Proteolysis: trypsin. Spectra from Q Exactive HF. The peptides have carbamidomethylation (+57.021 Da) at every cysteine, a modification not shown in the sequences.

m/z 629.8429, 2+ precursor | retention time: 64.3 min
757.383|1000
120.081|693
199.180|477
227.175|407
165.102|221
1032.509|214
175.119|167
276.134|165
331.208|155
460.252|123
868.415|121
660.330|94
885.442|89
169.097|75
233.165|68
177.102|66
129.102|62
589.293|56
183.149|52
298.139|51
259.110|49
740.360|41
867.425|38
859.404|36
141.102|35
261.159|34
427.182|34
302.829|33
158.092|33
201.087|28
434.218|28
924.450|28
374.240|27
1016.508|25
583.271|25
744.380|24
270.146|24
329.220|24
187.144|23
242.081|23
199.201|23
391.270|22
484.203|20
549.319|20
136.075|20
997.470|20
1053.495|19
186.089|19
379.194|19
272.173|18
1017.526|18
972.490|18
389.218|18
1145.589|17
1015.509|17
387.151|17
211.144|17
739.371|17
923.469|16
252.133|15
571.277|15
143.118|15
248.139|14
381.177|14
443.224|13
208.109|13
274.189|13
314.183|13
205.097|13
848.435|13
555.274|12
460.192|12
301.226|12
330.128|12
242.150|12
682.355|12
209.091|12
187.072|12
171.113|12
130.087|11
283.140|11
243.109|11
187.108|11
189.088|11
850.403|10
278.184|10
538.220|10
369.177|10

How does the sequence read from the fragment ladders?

With a charge of 2+, the precursor at m/z 629.8429 amounts to 1257.671 Da as a neutral molecule.

Beginning at water plus a proton (19.018), read the y ions from the C-terminus:
y1 175.119: +156.101 = R
y2 274.189: +99.070 = V
y3 331.208: +57.019 = G
y4 460.252: +129.044 = E
y5 589.293: +129.041 = E
y6 660.330: +71.037 = A
y7 757.383: +97.053 = P
y8 885.442: +128.059 = Q
y9 1032.509: +147.067 = F
y10 1145.589: +113.080 = L/I
Between the last y ion and the whole peptide (MH+): 113.09 = L/I

b series, N-terminal residue first, counted from a proton (1.007):
b2 227.175: +226.168 = a gap consistent with L/I + L/I
b3 374.240: +147.065 = F

So the match is ILFQPAEEGVR, and its mass works out to 1257.672 Da. The masses do not tell L from I, so that choice is not read from the ladders.

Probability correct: 99%
Identified fragments: 175.119 -> y1 +R; 274.189 -> y2 +V; 331.208 -> y3 +G; 460.252 -> y4 +E; 589.293 -> y5 +E; 660.330 -> y6 +A; 757.383 -> y7 +P; 379.194 -> y7^2; 885.442 -> y8 +Q; 443.224 -> y8^2; 1032.509 -> y9 +F; 1145.589 -> y10 +L; 227.175 -> b2 +IL; 374.240 -> b3 +F; 158.092 -> y1-NH3; 314.183 -> y3-NH3; 571.277 -> y5-H2O; 739.371 -> y7-H2O; 740.360 -> y7-NH3; 867.425 -> y8-H2O; 868.415 -> y8-NH3; 434.218 -> y8-H2O^2; 199.180 -> a2; 141.102 -> PA-CO internal; 169.097 -> PA internal; 187.072 -> EG internal; 201.087 -> AE internal; 233.165 -> LF-CO internal; 248.139 -> FQ-CO internal; 261.159 -> LF internal; 276.134 -> FQ internal; 298.139 -> PAE internal; 330.128 -> AEE internal; 387.151 -> AEEG internal; 389.218 -> LFQ internal; 427.182 -> PAEE internal; 484.203 -> PAEEG internal; 583.271 -> PAEEGV internal; 120.081 -> F immonium